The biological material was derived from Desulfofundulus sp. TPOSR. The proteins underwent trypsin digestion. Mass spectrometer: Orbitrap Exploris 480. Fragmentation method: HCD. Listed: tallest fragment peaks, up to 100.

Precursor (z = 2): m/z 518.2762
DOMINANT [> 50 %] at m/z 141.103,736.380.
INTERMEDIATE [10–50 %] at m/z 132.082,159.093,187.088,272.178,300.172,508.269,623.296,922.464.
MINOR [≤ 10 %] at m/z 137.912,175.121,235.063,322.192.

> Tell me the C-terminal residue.
Arginine [R].

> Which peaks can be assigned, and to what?
ion	m/z
W immonium	159.093
y1	175.121
a2	272.178
b2	300.172
y2	322.192
y3	508.269
y4	623.296
y5	736.380
y6	922.464

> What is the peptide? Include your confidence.
1. LWLDWFR (very high)